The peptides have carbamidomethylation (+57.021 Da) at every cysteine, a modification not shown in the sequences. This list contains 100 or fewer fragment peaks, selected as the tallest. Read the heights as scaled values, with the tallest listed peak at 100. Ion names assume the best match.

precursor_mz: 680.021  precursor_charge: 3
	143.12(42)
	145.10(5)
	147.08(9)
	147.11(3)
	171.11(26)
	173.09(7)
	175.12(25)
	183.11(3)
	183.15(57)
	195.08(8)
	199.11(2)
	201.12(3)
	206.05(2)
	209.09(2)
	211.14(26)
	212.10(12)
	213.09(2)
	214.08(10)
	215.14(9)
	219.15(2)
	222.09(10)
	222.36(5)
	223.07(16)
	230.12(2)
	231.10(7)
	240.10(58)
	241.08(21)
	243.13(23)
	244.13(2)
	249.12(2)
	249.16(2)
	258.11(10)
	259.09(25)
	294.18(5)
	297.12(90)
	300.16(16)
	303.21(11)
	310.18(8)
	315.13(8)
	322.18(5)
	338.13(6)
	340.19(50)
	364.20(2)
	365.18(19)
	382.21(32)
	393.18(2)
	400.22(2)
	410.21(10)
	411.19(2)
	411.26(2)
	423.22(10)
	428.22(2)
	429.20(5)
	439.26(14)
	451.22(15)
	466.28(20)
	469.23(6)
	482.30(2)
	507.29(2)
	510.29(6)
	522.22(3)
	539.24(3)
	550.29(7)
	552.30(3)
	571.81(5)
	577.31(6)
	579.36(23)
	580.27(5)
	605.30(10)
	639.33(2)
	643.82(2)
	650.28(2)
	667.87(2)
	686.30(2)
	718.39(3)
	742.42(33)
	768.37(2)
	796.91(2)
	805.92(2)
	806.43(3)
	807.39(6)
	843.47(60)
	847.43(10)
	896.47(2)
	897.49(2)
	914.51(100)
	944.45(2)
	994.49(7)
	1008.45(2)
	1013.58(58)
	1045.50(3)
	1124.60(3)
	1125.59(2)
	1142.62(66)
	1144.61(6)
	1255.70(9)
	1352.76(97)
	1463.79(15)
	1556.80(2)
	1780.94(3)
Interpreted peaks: 175.12 (y1 +R), 303.21 (y2 +K), 466.28 (y3 +Y), 579.36 (y4 +L), 742.42 (y5 +Y), 843.47 (y6 +T), 914.51 (y7 +A), 1013.58 (y8 +V), 507.29 (y8 2+), 1142.62 (y9 +E), 571.81 (y9 2+), 1255.70 (y10 +I), 1352.76 (y11 +P), 805.92 (y13 2+ +EE), 1780.94 (y15 +GL), 258.11 (b2 +EQ), 315.13 (b3 +G), 428.22 (b4 +L), 686.30 (b6 +EE), 897.49 (y7-NH3), 1124.60 (y9-H2O), 1125.59 (y9-NH3), 667.87 (y11-H2O 2+), 1463.79 (y12-H2O), 796.91 (y13-H2O 2+), 240.10 (b2-H2O), 241.08 (b2-NH3), 297.12 (b3-H2O), 410.21 (b4-H2O), 411.19 (b4-NH3), 539.24 (b5-H2O), 1008.45 (b9-NH3), 230.12 (a2), 400.22 (a4), 143.12 (internal GL-CO), 145.10 (internal AT-CO), 171.11 (internal GL), 173.09 (internal AT), 183.15 (internal PI-CO), 211.14 (internal PI), 215.14 (internal LE-CO), 231.10 (internal EE-CO), 243.13 (internal LE), 259.09 (internal EE), 300.16 (internal GLE), 322.18 (internal EPI-H2O), 340.19 (internal EPI), 429.20 (internal GLEE), 439.26 (internal PIEV), 469.23 (internal LEEP), 510.29 (internal PIEVA), 806.43 (y13 2+ M+1)
Proposed sequence: EQGLEEPIEVATYLYKR
Certainty: almost certain
Chemical formula: C92H144N22O30
Calculated monoisotopic mass: 2037.0419 Da
Source protein: Pyruvate decarboxylase (BJF96_g10023, A0A2J8D0J1)
Protein positions: 6-22
Taxon: Verticillium dahliae
Precursor neutral mass: 2037.041 Da
Order taken from the database: E1-Q2

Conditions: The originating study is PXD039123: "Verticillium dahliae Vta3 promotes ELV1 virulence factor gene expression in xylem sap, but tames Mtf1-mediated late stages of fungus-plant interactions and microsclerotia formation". The sample derives from Verticillium dahliae JR2. The sample: strain: JR2; material: mycelium; medium: potato dextrose medium; time: 5 days growth; extract: GFP-Trap pull-down eluate. Peptides were generated by digestion with trypsin. Analysis was carried out on Q Exactive HF. Where isotope peaks gave a fragment's charge, it was converted to its singly charged m/z.